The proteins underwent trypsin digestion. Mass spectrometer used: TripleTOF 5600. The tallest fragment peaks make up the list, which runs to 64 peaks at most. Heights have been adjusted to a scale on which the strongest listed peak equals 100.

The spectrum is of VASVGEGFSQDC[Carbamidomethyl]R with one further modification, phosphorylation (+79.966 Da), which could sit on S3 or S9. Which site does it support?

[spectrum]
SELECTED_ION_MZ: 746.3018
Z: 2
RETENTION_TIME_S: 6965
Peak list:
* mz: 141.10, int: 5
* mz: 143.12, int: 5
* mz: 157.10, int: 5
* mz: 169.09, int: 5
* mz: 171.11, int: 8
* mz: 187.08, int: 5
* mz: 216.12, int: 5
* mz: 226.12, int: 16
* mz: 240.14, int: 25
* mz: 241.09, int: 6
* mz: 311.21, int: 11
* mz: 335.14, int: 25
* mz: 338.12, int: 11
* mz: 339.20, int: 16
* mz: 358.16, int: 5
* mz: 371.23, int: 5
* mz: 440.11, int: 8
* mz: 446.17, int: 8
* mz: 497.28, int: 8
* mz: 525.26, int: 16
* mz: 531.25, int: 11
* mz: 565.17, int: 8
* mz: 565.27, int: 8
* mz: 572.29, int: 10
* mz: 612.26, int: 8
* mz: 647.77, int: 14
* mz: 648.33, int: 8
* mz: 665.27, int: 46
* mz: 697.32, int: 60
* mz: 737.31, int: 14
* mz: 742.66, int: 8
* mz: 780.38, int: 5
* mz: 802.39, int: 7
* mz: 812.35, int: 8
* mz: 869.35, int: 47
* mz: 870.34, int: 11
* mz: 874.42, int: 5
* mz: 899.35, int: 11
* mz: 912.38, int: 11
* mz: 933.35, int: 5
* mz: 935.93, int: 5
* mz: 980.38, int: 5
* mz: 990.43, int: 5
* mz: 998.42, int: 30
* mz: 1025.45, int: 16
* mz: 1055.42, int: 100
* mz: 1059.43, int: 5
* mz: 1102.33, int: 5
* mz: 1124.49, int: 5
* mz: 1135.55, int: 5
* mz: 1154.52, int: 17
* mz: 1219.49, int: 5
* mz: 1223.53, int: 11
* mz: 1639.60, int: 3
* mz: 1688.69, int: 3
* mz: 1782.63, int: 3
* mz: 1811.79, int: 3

S3 is the site: VAS[Phospho]VGEGFSQDC[Carbamidomethyl]R. When tested against y5 at 665.27, y7 at 869.35 and y9 at 1055.42, the placement at S3 holds and the placement at S9 does not.

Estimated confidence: secure, 99%
Annotated peaks: 143.12 a2 | 157.10 int. VG | 171.11 b2 | 240.14 b3-H3PO4 | 335.14 y2 | 338.12 b3 | 339.20 b4-H3PO4 | 525.26 b6-H3PO4 | 612.26 y11-H3PO4++ | 647.77 y12-H3PO4++ | 665.27 y5 | 697.32 parent-H3PO4++ | 737.31 parent-H2O++ | 812.35 y6 | 869.35 y7 | 980.38 y8-H2O | 998.42 y8 | 1055.42 y9 | 1154.52 y10 | 1219.49 b12-H3PO4 | 1223.53 y11-H3PO4